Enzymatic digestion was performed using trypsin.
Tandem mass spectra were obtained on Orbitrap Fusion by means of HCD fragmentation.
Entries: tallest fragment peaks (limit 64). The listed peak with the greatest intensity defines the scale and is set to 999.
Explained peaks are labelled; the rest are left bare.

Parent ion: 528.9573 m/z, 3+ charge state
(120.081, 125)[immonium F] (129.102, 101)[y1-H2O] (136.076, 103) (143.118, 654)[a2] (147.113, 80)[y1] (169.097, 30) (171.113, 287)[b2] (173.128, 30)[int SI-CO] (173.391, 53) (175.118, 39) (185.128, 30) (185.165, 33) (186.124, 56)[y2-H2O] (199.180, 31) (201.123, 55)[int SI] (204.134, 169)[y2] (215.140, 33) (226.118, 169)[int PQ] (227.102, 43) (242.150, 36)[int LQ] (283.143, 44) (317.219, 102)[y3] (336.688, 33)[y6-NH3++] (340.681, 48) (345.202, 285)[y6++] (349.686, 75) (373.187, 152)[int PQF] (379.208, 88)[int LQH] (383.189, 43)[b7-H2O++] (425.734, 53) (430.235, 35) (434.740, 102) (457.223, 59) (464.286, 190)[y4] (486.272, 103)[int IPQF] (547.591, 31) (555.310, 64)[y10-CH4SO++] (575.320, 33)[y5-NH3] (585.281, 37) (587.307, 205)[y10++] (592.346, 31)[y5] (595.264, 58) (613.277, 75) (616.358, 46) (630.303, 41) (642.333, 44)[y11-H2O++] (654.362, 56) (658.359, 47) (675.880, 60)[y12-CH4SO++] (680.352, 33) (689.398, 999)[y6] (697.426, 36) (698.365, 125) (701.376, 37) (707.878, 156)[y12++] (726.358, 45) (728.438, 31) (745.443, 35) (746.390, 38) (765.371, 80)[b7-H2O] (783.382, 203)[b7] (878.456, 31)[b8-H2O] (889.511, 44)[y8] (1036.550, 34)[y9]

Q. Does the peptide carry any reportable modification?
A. Yes, this peptide has oxidation on M6.

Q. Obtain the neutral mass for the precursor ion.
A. The neutral mass is 1583.850 Da, from (m/z − 1.00728) × 3.

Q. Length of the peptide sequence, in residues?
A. It contains 14 residues.

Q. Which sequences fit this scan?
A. {"AVLQHM(ox)SIPQFLGK": "secure"}

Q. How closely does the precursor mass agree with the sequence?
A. Expected m/z 528.9571; deviation +0.4 ppm.

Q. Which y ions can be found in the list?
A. y1, y2, y3, y4, y5, y6, y8, y9, y10 and y12.

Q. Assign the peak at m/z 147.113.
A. What appears at m/z 147.113 is y1, namely the last residue (K), charge 1+.

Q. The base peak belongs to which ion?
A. The signal at m/z 689.398 corresponds to y6, namely the last 6 residues (PQFLGK), charge 1+.